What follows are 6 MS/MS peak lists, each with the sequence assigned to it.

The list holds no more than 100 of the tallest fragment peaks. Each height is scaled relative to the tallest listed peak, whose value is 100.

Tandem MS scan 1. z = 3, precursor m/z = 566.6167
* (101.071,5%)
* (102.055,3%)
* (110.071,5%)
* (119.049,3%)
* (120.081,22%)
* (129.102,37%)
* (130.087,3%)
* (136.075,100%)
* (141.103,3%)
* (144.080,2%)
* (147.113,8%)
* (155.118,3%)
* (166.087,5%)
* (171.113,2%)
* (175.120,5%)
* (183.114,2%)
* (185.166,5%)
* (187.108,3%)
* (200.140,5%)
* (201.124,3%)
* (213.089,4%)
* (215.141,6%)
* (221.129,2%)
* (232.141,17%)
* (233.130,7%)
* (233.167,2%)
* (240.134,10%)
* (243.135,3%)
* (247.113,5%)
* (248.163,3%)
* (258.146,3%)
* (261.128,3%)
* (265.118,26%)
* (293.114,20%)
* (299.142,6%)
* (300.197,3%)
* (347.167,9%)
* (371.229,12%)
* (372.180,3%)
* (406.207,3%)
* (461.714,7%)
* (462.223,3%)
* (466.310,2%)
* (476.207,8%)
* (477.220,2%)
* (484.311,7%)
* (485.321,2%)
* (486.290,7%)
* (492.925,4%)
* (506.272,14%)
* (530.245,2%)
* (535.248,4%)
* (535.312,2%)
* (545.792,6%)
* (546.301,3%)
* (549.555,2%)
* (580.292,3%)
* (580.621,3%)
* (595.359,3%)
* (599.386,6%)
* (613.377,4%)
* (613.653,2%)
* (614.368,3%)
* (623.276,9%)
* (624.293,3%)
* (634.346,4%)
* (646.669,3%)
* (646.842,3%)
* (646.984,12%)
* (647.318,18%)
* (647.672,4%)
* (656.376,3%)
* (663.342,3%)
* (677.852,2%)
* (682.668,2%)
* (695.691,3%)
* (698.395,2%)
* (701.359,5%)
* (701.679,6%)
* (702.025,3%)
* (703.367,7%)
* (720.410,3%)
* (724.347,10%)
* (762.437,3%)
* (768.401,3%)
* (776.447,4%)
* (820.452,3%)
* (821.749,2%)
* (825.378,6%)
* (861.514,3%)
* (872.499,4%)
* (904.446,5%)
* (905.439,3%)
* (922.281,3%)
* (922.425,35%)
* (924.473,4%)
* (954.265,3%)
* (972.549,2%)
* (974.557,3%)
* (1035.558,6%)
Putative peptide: YEIEKIPTTFEN[+0.9840]GR
Match probability: 99%
Runners-up: none close
Precursor mass error: -1.5 ppm; Share of listed intensity explained: 49%; Bonds covered: 10 of 13; Neutral mass: 1696.828 Da; Order not fixed by the main ion series: Y1-E2, I3-E4
Ions assigned: 102.055 -> immonium E, 120.081 -> immonium F, 136.075 -> immonium Y, 175.120 -> y1, 215.141 -> internal-EI-CO, 232.141 -> y2, 240.134 -> internal-EK-H2O, 243.135 -> internal-EI, 258.146 -> internal-EK, 265.118 -> a2, 293.114 -> b2, 347.167 -> y3, 371.229 -> internal-IEK, 372.180 -> internal-EIE, 461.714 -> y8^2, 476.207 -> y4, 484.311 -> internal-IEKI, 535.248 -> b4, 623.276 -> y5, 663.342 -> b5, 703.367 -> y12^2, 825.378 -> y7, 922.425 -> y8

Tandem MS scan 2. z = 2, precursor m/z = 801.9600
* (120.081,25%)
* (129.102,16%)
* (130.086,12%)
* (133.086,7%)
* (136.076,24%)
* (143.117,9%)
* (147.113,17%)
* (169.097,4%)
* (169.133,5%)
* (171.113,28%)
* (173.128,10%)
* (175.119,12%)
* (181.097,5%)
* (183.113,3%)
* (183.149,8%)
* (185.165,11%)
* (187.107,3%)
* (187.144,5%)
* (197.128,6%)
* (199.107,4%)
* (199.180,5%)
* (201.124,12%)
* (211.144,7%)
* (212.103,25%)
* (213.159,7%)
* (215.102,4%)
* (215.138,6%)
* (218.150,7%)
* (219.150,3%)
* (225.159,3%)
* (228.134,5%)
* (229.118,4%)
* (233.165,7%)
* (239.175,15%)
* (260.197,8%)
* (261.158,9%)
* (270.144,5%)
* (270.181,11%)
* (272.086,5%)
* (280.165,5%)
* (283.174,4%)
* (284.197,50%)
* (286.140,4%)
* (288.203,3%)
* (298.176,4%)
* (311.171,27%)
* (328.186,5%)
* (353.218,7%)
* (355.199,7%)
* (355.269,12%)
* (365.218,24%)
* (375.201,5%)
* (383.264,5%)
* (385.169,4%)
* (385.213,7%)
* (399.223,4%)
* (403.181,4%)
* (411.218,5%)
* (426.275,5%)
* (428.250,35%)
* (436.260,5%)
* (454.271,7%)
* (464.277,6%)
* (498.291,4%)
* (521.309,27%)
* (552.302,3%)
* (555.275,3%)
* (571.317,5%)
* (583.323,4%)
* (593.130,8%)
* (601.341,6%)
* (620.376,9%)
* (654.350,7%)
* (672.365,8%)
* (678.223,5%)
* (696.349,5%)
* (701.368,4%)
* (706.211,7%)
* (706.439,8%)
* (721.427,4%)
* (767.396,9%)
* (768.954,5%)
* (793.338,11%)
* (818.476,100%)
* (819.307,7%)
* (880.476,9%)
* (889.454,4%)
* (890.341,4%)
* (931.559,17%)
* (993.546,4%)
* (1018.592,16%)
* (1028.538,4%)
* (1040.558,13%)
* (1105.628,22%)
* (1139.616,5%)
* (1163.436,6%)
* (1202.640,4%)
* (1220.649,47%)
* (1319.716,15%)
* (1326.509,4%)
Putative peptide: IGLVDSSLPTVGVFAK
Match probability: 90%
Runners-up: none close
Precursor mass error: +1.6 ppm; Share of listed intensity explained: 56%; Bonds covered: 13 of 15; Neutral mass: 1601.905 Da; Order not fixed by the main ion series: I1-G2, G12-V13
Ions assigned: 120.081 -> immonium F, 129.102 -> y1-H2O, 130.086 -> y1-NH3, 143.117 -> a2, 147.113 -> y1, 171.113 -> b2, 181.097 -> internal-PT-H2O, 183.149 -> internal-LP-CO, 185.165 -> internal-LV-CO, 187.107 -> internal-VD-CO, 199.107 -> internal-PT, 201.124 -> y2-NH3, 211.144 -> internal-LP, 213.159 -> internal-LV, 215.102 -> internal-VD, 218.150 -> y2, 270.181 -> internal-GLV, 280.165 -> internal-SLP-H2O, 284.197 -> b3, 298.176 -> internal-SLP, 328.186 -> internal-LVD, 355.199 -> internal-PTVG, 355.269 -> a4, 365.218 -> y3, 375.201 -> internal-GVFA, 383.264 -> b4, 399.223 -> internal-SLPT, 403.181 -> internal-DSSL, 498.291 -> b5, 521.309 -> y5, 620.376 -> y6, 654.350 -> b7-H2O, 721.427 -> y7, 818.476 -> y8, 931.559 -> y9, 1018.592 -> y10, 1105.628 -> y11, 1202.640 -> y12-H2O, 1220.649 -> y12, 1319.716 -> y13

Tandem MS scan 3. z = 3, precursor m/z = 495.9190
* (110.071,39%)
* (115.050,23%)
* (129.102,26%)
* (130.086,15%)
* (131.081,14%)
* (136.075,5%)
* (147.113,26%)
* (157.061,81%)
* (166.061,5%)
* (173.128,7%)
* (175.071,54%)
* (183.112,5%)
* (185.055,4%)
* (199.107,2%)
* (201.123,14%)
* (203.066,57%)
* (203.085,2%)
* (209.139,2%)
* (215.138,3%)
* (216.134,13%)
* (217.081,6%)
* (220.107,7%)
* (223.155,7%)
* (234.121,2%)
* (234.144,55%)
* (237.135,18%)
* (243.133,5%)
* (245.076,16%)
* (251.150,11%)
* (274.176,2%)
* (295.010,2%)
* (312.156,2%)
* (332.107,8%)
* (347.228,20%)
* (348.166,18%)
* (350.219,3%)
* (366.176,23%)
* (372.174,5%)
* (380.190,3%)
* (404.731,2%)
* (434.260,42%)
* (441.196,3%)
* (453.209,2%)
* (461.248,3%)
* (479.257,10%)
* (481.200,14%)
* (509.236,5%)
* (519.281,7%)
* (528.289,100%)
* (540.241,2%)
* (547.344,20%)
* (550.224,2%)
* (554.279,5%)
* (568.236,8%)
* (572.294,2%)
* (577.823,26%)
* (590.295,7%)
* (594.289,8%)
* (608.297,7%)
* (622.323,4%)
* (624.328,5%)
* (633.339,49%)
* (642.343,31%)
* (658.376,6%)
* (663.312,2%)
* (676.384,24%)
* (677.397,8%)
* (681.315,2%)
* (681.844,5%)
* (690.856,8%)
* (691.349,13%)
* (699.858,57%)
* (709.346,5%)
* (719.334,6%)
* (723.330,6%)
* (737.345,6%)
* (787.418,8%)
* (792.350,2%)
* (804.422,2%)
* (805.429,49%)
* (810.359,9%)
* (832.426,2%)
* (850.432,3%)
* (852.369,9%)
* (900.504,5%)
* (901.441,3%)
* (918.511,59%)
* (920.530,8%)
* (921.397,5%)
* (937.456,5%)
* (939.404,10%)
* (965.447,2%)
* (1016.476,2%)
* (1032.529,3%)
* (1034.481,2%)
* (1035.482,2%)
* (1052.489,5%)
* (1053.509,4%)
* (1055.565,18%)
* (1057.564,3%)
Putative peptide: SDEVHLEELSLSK
Match probability: 99%
Runners-up: none close
Precursor mass error: -0.5 ppm; Share of listed intensity explained: 79%; Bonds covered: 12 of 12; Neutral mass: 1484.735 Da; Order not fixed by the main ion series: none
Ions assigned: 110.071 -> immonium H, 129.102 -> y1-H2O, 130.086 -> y1-NH3, 147.113 -> y1, 173.128 -> internal-LS-CO, 175.071 -> a2, 183.112 -> internal-LS-H2O, 185.055 -> b2-H2O, 201.123 -> internal-LS, 203.066 -> b2, 209.139 -> internal-VH-CO, 215.138 -> internal-LE-CO, 216.134 -> y2-H2O, 217.081 -> internal-DE-CO, 223.155 -> internal-HL-CO, 234.144 -> y2, 237.135 -> internal-VH, 243.133 -> internal-LE, 245.076 -> internal-DE, 251.150 -> internal-HL, 274.176 -> y5^2, 332.107 -> b3, 347.228 -> y3, 348.166 -> internal-EVH-H2O, 350.219 -> internal-VHL, 366.176 -> internal-EVH, 372.174 -> internal-LEE, 380.190 -> internal-HLE, 434.260 -> y4, 479.257 -> internal-EVHL, 481.200 -> internal-DEVH, 509.236 -> internal-HLEE, 519.281 -> y9-H2O^2, 528.289 -> y9^2, 540.241 -> a5, 547.344 -> y5, 550.224 -> b5-H2O, 568.236 -> b5, 577.823 -> y10^2, 633.339 -> y11-H2O^2, 642.343 -> y11^2, 658.376 -> y6-H2O, 663.312 -> b6-H2O, 676.384 -> y6, 681.315 -> b6, 690.856 -> y12-H2O^2, 691.349 -> y12-NH3^2, 699.858 -> y12^2, 787.418 -> y7-H2O, 792.350 -> b7-H2O, 805.429 -> y7, 810.359 -> b7, 900.504 -> y8-H2O, 918.511 -> y8, 921.397 -> b8-H2O, 939.404 -> b8, 1034.481 -> b9-H2O, 1035.482 -> b9-H2O isotope, 1052.489 -> b9, 1055.565 -> y9

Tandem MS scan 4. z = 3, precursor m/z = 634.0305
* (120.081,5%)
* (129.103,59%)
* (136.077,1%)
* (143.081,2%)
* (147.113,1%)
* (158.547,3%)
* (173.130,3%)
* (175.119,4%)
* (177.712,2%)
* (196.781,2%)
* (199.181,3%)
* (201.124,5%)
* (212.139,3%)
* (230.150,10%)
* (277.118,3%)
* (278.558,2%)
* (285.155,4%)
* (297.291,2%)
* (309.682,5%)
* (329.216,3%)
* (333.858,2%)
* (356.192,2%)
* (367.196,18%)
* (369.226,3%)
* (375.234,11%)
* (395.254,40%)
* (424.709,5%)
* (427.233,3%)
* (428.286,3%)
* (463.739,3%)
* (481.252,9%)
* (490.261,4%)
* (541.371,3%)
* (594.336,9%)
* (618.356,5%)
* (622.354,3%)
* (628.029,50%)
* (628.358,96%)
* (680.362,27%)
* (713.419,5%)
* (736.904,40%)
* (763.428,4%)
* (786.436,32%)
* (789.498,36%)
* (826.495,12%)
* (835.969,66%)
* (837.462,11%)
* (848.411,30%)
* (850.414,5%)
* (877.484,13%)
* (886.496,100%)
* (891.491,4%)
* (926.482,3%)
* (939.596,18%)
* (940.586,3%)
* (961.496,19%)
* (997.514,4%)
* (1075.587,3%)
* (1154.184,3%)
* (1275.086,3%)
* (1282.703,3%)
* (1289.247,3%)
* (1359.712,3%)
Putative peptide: KTVVLGDLLIDDKDTVR
Match probability: 99%
Runners-up: none close
Precursor mass error: +1.0 ppm; Share of listed intensity explained: 71%; Bonds covered: 13 of 16; Neutral mass: 1899.070 Da; Order not fixed by the main ion series: G6-D7, T15-V16
Ions assigned: 173.130 -> internal-TV-CO, 175.119 -> y1, 201.124 -> internal-TV, 212.139 -> b2-H2O, 230.150 -> b2, 309.682 -> y5^2, 329.216 -> b3, 367.196 -> y6^2, 375.234 -> y3, 424.709 -> y7^2, 428.286 -> b4, 481.252 -> y8^2, 490.261 -> y4, 541.371 -> b5, 594.336 -> y10^2, 618.356 -> y5, 628.029 -> prec-H2O^3, 628.358 -> prec-NH3^3, 680.362 -> y12^2, 713.419 -> b7, 736.904 -> y13^2, 763.428 -> b14^2, 786.436 -> y14^2, 835.969 -> y15^2, 848.411 -> y7, 877.484 -> y16-H2O^2, 886.496 -> y16^2, 939.596 -> b9, 961.496 -> y8, 1359.712 -> y12

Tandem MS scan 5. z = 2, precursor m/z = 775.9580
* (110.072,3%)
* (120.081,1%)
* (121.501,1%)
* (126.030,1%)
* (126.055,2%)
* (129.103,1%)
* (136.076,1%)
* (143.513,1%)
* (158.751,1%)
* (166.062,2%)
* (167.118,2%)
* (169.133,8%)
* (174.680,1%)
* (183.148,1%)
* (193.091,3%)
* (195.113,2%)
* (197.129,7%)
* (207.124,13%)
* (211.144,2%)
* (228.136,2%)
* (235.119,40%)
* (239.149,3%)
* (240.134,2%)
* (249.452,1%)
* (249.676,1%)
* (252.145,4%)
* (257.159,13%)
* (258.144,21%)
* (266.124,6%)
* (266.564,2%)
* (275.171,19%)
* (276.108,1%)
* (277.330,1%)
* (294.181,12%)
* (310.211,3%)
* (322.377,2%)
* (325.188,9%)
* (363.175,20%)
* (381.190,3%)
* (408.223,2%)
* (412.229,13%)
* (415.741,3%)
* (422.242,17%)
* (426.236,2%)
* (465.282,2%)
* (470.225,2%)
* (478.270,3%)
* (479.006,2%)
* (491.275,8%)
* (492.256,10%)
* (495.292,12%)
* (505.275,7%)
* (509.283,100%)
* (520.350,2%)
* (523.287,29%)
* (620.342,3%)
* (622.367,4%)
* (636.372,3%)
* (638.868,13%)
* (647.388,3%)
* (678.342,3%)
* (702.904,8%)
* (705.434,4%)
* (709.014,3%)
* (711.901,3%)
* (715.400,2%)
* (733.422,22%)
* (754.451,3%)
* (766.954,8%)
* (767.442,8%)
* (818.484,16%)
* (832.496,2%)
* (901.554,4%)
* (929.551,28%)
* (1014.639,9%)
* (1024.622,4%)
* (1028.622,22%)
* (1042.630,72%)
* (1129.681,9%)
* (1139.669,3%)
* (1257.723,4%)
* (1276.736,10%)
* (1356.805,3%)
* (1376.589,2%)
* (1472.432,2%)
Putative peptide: PPVQTPLPVIPHQK
Match probability: 99%
Runners-up: none close
Precursor mass error: +2.2 ppm; Share of listed intensity explained: 89%; Bonds covered: 11 of 13; Neutral mass: 1549.901 Da; Order not fixed by the main ion series: P8-V9
Ions assigned: 110.072 -> immonium H, 129.103 -> y1-H2O, 167.118 -> a2, 169.133 -> internal-PV-CO, 183.148 -> internal-PL-CO, 195.113 -> b2, 197.129 -> internal-PV, 207.124 -> internal-PH-CO, 211.144 -> internal-PL, 228.136 -> internal-VQ, 235.119 -> internal-PH, 257.159 -> y2-H2O, 258.144 -> y2-NH3, 266.124 -> internal-HQ, 275.171 -> y2, 294.181 -> b3, 310.211 -> internal-LPV, 325.188 -> internal-PVQ, 363.175 -> internal-PHQ, 412.229 -> y3, 422.242 -> b4, 426.236 -> internal-PVQT, 491.275 -> y4-H2O, 492.256 -> y4-NH3, 495.292 -> a5, 505.275 -> b5-H2O, 509.283 -> y4, 520.350 -> internal-PLPVI, 523.287 -> b5, 620.342 -> b6, 622.367 -> y5, 636.372 -> internal-PVQTPL, 638.868 -> b12^2, 702.904 -> b13^2, 733.422 -> b7, 766.954 -> prec-H2O^2, 767.442 -> prec-NH3^2, 818.484 -> y7, 901.554 -> a9, 929.551 -> b9, 1014.639 -> a10, 1024.622 -> b10-H2O, 1028.622 -> y9, 1042.630 -> b10, 1129.681 -> y10, 1139.669 -> b11, 1257.723 -> y11, 1276.736 -> b12, 1356.805 -> y12

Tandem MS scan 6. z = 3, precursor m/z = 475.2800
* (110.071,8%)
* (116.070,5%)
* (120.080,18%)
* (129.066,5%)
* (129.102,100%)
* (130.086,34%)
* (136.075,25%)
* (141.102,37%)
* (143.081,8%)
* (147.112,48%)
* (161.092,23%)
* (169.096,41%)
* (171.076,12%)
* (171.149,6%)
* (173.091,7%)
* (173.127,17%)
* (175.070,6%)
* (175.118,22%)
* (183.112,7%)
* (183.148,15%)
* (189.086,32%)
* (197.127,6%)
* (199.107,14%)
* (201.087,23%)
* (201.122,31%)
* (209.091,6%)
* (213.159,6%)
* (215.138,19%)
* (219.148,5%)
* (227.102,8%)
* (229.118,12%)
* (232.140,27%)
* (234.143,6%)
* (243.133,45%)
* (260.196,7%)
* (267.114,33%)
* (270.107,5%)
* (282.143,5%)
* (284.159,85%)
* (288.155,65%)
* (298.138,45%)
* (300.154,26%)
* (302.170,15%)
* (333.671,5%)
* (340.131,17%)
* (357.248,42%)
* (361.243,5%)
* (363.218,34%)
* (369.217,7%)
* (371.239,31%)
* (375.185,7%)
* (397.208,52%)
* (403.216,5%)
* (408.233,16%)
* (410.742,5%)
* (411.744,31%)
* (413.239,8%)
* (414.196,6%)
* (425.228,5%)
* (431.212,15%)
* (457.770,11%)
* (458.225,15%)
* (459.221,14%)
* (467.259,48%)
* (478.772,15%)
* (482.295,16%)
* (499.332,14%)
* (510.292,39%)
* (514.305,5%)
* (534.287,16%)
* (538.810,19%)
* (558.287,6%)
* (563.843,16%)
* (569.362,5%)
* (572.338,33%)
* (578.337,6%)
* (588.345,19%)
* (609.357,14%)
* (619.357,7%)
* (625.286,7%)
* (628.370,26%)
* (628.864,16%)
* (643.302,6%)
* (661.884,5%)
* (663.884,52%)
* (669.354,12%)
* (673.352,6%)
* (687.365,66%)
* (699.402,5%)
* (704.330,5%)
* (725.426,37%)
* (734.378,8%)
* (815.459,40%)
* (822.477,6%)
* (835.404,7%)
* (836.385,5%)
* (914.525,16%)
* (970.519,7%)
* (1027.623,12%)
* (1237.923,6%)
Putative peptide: PAEVLVKN[+0.9840]SQPIK
Match probability: 90%
Runners-up: none close
Precursor mass error: +7.0 ppm; Share of listed intensity explained: 44%; Bonds covered: 11 of 12; Neutral mass: 1422.818 Da; Order not fixed by the main ion series: S9-Q10
Ions assigned: 129.102 -> y1-H2O, 130.086 -> y1-NH3, 141.102 -> a2, 147.112 -> y1, 169.096 -> b2, 260.196 -> y2, 282.143 -> internal-AEV-H2O, 298.138 -> b3, 300.154 -> internal-AEV, 357.248 -> y3, 397.208 -> b4, 408.233 -> y7^2, 413.239 -> internal-AEVL, 457.770 -> y8^2, 459.221 -> internal-KN[+0.9840]SQ, 482.295 -> a5, 510.292 -> b5, 514.305 -> y9^2, 534.287 -> b10^2, 563.843 -> y10^2, 572.338 -> y5, 609.357 -> b6, 619.357 -> y11-H2O^2, 628.370 -> y11^2, 663.884 -> y12^2, 669.354 -> y6-H2O, 687.365 -> y6, 815.459 -> y7, 914.525 -> y8

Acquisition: This sample is of Homo sapiens origin. How were the ions fragmented? By HCD.